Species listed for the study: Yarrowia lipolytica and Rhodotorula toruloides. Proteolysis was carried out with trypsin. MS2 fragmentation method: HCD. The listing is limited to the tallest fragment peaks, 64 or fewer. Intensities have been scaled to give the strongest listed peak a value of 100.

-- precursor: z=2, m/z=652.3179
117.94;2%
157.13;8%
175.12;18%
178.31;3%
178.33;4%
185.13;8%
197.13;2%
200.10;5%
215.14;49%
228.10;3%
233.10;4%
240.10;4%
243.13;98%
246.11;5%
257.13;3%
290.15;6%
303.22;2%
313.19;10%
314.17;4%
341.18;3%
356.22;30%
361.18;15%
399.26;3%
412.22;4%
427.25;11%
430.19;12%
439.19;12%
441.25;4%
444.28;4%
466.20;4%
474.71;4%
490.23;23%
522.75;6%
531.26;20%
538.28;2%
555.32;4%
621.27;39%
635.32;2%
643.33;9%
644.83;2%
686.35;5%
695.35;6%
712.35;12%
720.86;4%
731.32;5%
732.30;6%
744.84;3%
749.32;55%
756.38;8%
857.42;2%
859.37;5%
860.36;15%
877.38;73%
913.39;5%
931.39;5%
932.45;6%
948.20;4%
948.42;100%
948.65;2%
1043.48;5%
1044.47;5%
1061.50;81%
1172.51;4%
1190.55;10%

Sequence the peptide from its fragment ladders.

Neutral mass 1302.621 Da (precursor m/z 652.3179, 2+).

y series | from C-terminus | start H2O + H+ (19.018):
y1 175.12: +156.10 = R
y2 290.15: +115.03 = D
y3 361.18: +71.03 = A
y4 490.23: +129.05 = E
y5 621.27: +131.04 = M
y6 749.32: +128.05 = Q
y7 877.38: +128.06 = Q
y8 948.42: +71.04 = A
y9 1061.50: +113.08 = L/I
y10 1190.55: +129.05 = E
Whole peptide (MH+) minus the last y ion: 113.08 = L/I

b series (read from the N-terminus; start 1.007, a proton):
b2 243.13: +242.12 = maybe E + L/I, or K + N; order not shown
b3 356.22: +113.09 = L/I
b4 427.25: +71.03 = A
b5 555.32: +128.07 = Q

Peptide match LELAQQMEADR; calc. mass 1302.624 Da. The mass differences alone cannot distinguish L from I.

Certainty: 0.99
Ions assigned: 175.12 [y1], 290.15 [y2], 361.18 [y3], 490.23 [y4], 621.27 [y5], 749.32 [y6], 877.38 [y7], 439.19 [y7²⁺], 948.42 [y8], 474.71 [y8²⁺], 1061.50 [y9], 531.26 [y9²⁺], 1190.55 [y10], 243.13 [b2], 356.22 [b3], 427.25 [b4], 555.32 [b5], 731.32 [y6-H2O], 732.30 [y6-NH3], 859.37 [y7-H2O], 860.36 [y7-NH3], 430.19 [y7-H2O²⁺], 931.39 [y8-NH3], 466.20 [y8-NH3²⁺], 522.75 [y9-NH3²⁺], 538.28 [b5-NH3], 215.14 [a2], 399.26 [a4], 157.13 [int. LA-CO], 185.13 [int. LA], 200.10 [int. AQ], 313.19 [int. LAQ], 314.17 [int. ELA], 441.25 [int. LAQQ]